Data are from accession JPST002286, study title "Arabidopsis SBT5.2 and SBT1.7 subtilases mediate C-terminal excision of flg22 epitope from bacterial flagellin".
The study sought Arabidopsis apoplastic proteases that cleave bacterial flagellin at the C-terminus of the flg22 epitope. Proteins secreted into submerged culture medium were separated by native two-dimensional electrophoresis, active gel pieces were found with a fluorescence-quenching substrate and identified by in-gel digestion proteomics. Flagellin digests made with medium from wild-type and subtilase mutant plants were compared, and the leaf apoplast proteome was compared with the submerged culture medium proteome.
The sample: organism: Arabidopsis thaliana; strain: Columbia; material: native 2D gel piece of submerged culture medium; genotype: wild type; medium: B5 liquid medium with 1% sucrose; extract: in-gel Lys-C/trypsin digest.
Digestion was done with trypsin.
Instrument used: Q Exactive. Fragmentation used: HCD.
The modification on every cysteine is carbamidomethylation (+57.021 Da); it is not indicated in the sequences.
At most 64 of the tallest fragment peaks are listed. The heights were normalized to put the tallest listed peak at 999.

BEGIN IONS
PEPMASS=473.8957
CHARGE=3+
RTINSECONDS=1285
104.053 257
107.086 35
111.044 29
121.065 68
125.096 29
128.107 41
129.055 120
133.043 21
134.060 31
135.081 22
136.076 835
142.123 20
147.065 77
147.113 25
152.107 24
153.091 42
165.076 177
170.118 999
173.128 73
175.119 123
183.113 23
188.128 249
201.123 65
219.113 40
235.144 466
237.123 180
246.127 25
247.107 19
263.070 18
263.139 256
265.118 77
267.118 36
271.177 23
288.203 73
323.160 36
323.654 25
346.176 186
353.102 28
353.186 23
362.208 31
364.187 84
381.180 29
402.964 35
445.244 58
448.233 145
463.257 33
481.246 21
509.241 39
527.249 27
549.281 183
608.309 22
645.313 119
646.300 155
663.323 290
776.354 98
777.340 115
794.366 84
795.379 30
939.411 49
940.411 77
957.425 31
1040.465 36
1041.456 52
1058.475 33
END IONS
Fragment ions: y1 +R at 175.119, y2 +I at 288.203, y3 +C at 448.233, y4 +T at 549.281, y5 +N at 663.323, y6 +M at 794.366, y7 +Y at 957.425, y8 +T at 1058.475, b2 +VY at 263.139, b3 +V at 362.208, b4 +T at 463.257, y2-NH3 at 271.177, y5-H2O at 645.313, y5-NH3 at 646.300, y5-H2O++ at 323.160, y5-NH3++ at 323.654, y6-H2O at 776.354, y6-NH3 at 777.340, y7-H2O at 939.411, y8-H2O at 1040.465, y8-NH3 at 1041.456, b4-H2O at 445.244, b5-H2O at 608.309, a2 at 235.144, internal-VT-CO at 173.128, internal-VT-H2O at 183.113, internal-VT at 201.123, internal-TY-CO at 237.123, internal-TY-H2O at 247.107, internal-TY at 265.118, internal-YVT-H2O at 346.176, internal-YVT at 364.187, internal-YVTY at 527.249, immonium M at 104.053, immonium C(cam) at 133.043, immonium Y at 136.076
Peptide call: VYVTYMNTCIR (prob. 99%)
PTMs: only the fixed ones
Elemental formula: C62H98N16O18S2
Mass error: -2.4 ppm
Bond coverage: 9 of 10
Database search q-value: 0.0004
Neutral mass: 1418.665 Da
Residues whose order the peaks leave open: V1-Y2